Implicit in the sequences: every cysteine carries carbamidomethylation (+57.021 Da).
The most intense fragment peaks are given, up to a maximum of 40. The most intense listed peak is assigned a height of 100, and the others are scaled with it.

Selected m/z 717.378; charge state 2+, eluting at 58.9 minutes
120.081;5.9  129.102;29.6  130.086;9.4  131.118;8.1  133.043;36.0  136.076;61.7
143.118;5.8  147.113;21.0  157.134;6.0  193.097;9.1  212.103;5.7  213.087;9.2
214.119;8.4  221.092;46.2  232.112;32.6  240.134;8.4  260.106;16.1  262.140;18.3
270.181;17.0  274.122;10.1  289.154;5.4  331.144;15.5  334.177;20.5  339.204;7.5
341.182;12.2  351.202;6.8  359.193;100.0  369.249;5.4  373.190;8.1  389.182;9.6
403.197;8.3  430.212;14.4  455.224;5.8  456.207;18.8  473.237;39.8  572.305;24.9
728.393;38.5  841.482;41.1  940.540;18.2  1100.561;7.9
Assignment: YGLCVLGVVNPDK (near certain, 99%)
Modifications: only the fixed ones
Chemical formula: C64H104N16O19S
Matched intensity: 90%
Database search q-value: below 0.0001
Measured neutral mass: 1432.741 Da
Interpreted peaks: 147.113 (y1), 262.140 (y2), 359.193 (y3), 473.237 (y4), 572.305 (y5), 728.393 (y7), 841.482 (y8), 940.540 (y9), 221.092 (b2), 334.177 (b3), 129.102 (y1-H2O), 130.086 (y1-NH3), 341.182 (y3-H2O), 455.224 (y4-H2O), 456.207 (y4-NH3), 193.097 (a2), 212.103 (int NP), 213.087 (int PD), 214.119 (int VN), 232.112 (int CV-CO), 260.106 (int CV), 270.181 (int VLG), 274.122 (int LC), 331.144 (int GLC), 369.249 (int VLGV), 373.190 (int LCV), 430.212 (int GLCV), 133.043 (imm(C(cam))), 136.076 (imm(Y))

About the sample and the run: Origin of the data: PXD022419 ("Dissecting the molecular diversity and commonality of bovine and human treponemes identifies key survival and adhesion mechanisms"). Sample conditions: material: cell pellet. Proteolysis: trypsin. The instrument was Q Exactive.